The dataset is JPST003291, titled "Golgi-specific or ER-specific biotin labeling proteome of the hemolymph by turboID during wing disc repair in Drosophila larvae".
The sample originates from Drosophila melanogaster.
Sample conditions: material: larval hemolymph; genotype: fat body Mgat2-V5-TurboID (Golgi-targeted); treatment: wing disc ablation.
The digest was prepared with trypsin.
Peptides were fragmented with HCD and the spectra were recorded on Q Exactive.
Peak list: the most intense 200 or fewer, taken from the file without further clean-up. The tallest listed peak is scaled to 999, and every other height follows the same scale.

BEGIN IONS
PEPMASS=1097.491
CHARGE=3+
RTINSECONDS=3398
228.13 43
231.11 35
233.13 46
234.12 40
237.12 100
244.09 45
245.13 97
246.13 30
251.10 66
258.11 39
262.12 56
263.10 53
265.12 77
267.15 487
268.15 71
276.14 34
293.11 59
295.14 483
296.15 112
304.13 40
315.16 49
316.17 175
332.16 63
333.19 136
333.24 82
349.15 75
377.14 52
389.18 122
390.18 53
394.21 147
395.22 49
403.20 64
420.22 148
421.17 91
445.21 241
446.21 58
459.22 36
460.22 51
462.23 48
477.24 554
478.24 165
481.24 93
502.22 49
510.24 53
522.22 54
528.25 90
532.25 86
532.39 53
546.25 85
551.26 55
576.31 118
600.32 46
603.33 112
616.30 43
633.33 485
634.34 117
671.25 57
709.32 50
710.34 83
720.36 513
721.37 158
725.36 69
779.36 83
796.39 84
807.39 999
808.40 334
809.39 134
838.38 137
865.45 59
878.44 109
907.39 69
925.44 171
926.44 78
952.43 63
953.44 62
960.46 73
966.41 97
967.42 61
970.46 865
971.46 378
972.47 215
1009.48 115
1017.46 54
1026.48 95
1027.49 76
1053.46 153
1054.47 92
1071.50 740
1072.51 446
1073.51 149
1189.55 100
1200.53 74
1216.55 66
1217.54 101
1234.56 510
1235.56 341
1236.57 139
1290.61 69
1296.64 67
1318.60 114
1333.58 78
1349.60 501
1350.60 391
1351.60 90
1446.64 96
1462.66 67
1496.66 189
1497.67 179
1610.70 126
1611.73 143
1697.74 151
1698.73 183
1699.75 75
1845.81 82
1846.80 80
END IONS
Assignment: FFVSPFAETYEQFSNFDYTYSSGVGSGTR
Probability: 0.99
PTMs: none
Chemical formula: C152H204N34O49
Monoisotopic mass: 3289.4516 Da
Share of listed intensity explained: 80%
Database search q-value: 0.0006
From protein: Larval serum protein 1 gamma chain (Lsp1gamma, P11997)
Observed mass: 3289.451 Da
Specificity: one end was not made by the enzyme
Stretches of unproven order: P5-F6, G27-R29
Labelled peaks:
333.19: y3 +GTR
420.22: y4 +S
477.24: y5 +G
576.31: y6 +V
633.33: y7 +G
720.36: y8 +S
807.39: y9 +S
970.46: y10 +Y
1071.50: y11 +T
1234.56: y12 +Y
1349.60: y13 +D
1496.66: y14 +F
1610.70: y15 +N
1697.74: y16 +S
295.14: b2 +FF
394.21: b3 +V
481.24: b4 +S
725.36: b6 +PF
796.39: b7 +A
925.44: b8 +E
1026.48: b9 +T
1189.55: b10 +Y
1318.60: b11 +E
1446.64: b12 +Q
316.17: y3-17
403.20: y4-17
460.22: y5-17
616.30: y7-17
1216.55: y12-18
1217.54: y12-17
267.15: a2
234.12: internal NF-28
237.12: internal TY-28
245.13: internal PF
251.10: internal YS
258.11: internal EQ
262.12: internal NF
263.10: internal FD
265.12: internal TY
293.11: internal YE
332.16: internal SPF
349.15: internal FSN
377.14: internal NFD
421.17: internal YEQ
445.21: internal PFAE
522.22: internal TYEQ
546.25: internal PFAET
268.15: a2 M+1
296.15: b2 M+1
395.22: b3 M+1
446.21: internal PFAE M+1
478.24: y5 M+1
634.34: y7 M+1
721.37: y8 M+1
808.40: y9 M+1
926.44: b8 M+1
971.46: y10 M+1
972.47: y10 M+2
1027.49: b9 M+1
1072.51: y11 M+1
1073.51: y11 M+2
1235.56: y12 M+1
1236.57: y12 M+2
1350.60: y13 M+1
1351.60: y13 M+2
1497.67: y14 M+1
1698.73: y16 M+1
1699.75: y16 M+2